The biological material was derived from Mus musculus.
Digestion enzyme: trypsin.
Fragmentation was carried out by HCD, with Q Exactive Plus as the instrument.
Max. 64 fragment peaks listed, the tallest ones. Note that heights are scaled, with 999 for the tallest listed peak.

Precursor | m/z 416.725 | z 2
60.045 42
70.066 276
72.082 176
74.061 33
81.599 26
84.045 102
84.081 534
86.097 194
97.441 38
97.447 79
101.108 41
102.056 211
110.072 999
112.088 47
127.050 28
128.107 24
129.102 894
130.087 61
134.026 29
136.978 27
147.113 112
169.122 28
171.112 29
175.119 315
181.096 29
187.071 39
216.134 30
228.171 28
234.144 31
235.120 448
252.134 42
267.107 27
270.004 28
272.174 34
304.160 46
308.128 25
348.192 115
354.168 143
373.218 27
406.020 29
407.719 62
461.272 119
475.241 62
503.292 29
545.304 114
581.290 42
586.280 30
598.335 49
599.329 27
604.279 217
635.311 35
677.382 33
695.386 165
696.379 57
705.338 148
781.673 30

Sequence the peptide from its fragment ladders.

The 2+ precursor at m/z 416.725 corresponds to a neutral mass of 831.435 Da.

Starting from water plus a proton (19.018), the y series reads from the C-terminus:
y1 147.113: +128.095 = K
y2 234.144: +87.031 = S
y3 348.192: +114.048 = N
y4 461.272: +113.080 = L/I
y5 598.335: +137.063 = H
y6 695.386: +97.051 = P
Delta mass, final y ion to intact peptide (MH+): 137.06 = H

The match is HPHLNSK (calculated mass 831.435 Da). Note that the steps do not separate L from I.

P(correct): 99%
Labelled peaks: [(147.113, "y1"), (234.144, "y2"), (348.192, "y3"), (461.272, "y4"), (598.335, "y5"), (695.386, "y6"), (235.120, "b2"), (129.102, "y1-H2O"), (130.087, "y1-NH3"), (216.134, "y2-H2O"), (677.382, "y6-H2O"), (354.168, "b3-H2O"), (581.290, "b5-H2O"), (407.719, "precursor-H2O^2"), (60.045, "S immonium"), (70.066, "P immonium"), (84.081, "K-NH3 immonium"), (86.097, "L/I immonium"), (101.108, "K immonium"), (110.072, "H immonium")]